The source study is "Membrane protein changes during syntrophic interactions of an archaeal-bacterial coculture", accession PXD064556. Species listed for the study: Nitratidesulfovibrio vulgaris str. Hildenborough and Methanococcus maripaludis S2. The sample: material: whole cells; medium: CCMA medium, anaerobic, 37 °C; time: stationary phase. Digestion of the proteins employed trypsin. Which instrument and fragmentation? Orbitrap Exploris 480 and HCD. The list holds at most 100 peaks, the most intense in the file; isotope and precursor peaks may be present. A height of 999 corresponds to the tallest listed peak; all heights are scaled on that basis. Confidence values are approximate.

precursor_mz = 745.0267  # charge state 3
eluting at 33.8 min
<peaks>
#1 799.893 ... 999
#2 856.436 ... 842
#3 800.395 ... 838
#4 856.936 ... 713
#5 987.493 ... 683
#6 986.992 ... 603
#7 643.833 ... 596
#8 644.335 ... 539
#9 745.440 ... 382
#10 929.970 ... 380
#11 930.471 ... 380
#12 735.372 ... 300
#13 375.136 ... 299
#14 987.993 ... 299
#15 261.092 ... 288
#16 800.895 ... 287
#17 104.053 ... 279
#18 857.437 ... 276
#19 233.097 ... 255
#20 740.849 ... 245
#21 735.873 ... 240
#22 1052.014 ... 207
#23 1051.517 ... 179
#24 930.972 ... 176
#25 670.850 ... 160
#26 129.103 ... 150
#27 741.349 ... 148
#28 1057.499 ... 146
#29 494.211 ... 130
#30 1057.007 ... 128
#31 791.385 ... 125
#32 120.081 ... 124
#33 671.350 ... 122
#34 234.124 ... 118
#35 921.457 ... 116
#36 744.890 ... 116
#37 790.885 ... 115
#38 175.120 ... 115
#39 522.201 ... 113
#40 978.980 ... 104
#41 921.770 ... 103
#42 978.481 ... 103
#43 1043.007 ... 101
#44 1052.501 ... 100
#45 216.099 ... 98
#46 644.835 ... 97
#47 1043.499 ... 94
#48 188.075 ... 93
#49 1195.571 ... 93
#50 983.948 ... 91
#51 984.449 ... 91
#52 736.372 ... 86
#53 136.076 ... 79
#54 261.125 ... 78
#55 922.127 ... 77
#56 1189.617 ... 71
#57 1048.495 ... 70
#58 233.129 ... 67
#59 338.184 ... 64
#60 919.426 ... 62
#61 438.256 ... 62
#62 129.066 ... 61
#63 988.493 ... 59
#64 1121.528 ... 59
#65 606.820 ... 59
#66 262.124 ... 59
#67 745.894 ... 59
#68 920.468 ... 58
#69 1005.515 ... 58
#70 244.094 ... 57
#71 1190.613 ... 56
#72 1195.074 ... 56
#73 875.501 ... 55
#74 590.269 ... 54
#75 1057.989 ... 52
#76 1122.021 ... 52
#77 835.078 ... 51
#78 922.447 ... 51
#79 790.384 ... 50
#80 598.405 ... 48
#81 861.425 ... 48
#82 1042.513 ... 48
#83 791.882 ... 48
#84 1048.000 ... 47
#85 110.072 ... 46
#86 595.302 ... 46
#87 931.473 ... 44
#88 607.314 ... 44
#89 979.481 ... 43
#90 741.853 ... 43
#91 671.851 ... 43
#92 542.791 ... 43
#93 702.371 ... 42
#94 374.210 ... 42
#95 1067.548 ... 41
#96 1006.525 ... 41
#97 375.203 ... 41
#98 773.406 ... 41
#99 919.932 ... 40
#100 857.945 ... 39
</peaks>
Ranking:
  MENFIEEQQFFAGRYPAR: 99%
Modified residues: none
Precursor mass error: +7.2 ppm
Bonds covered: 10 of 17
Measured neutral mass: 2232.058 Da
Stretches of unproven order: F10-A17
What each peak is: 104.053 = M immonium, 120.081 = F immonium, 129.066 = int AG, 136.076 = Y immonium, 175.120 = y1, 216.099 = int EN-CO, 233.097 = a2, 233.129 = int YP-CO, 244.094 = int EN, 261.092 = b2, 261.125 = int YP, 375.136 = b3, 375.203 = int NFI, 494.211 = a4, 522.201 = b4, 542.791 = y9^2, 606.820 = y10^2, 670.850 = y11^2, 671.350 = y11^2 isotope, 671.851 = y11^2 2nd isotope, 702.371 = y6-NH3, 735.372 = y12^2, 735.873 = y12^2 isotope, 736.372 = y12^2 2nd isotope, 773.406 = y7-NH3, 790.885 = y13-H2O^2, 791.385 = y13-NH3^2, 791.882 = y13-NH3^2 isotope, 799.893 = y13^2, 800.395 = y13^2 isotope, 800.895 = y13^2 2nd isotope, 856.436 = y14^2, 856.936 = y14^2 isotope, 857.437 = y14^2 2nd isotope, 857.945 = y14^2 3rd isotope, 921.457 = y15-NH3^2, 929.970 = y15^2, 930.471 = y15^2 isotope, 930.972 = y15^2 2nd isotope, 931.473 = y15^2 3rd isotope, 978.481 = y16-NH3^2, 978.980 = y16-NH3^2 isotope, 979.481 = y16-NH3^2 2nd isotope, 986.992 = y16^2, 987.493 = y16^2 isotope, 987.993 = y16^2 2nd isotope, 988.493 = y16^2 3rd isotope, 1042.513 = y17-H2O^2, 1043.007 = y17-NH3^2, 1051.517 = y17^2, 1052.014 = y17^2 isotope, 1067.548 = y9-NH3